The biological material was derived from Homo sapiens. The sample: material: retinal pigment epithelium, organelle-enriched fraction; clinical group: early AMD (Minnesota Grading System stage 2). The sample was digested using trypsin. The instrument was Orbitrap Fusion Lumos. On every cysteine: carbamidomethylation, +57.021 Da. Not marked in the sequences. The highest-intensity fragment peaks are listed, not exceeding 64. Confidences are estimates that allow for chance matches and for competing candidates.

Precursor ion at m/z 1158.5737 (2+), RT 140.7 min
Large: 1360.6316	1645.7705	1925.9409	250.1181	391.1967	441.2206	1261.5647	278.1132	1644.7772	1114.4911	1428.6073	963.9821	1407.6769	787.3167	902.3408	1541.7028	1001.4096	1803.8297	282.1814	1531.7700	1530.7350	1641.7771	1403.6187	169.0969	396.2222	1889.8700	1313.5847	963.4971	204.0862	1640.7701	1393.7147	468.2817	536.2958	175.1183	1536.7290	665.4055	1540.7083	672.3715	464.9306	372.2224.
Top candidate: NYLPAINGIVFLVDCADHER (near certain, 99%)
Elemental formula: C103H158N28O31S
Calculated mass: 2315.1369 Da
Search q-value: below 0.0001
Observed mass: 2315.133 Da
Order taken from the database: N1-Y2, P4-I6, G8-I9, C15-D17, H18-E19
Fragment matches: 175.1183 [y1+], 441.2206 [y3+], 787.3167 [y6+], 902.3408 [y7+], 1001.4096 [y8+], 1114.4911 [y9+], 1261.5647 [y10+], 1360.6316 [y11+], 1530.7350 [y13+], 1644.7772 [y14+], 1925.9409 [y17+], 278.1132 [b2+], 391.1967 [b3+], 672.3715 [b6+], 250.1181 [a2+], 169.0969 [internal PA], 282.1814 [internal LPA], 396.2222 [internal PAIN], 1645.7705 [y14+ 13C]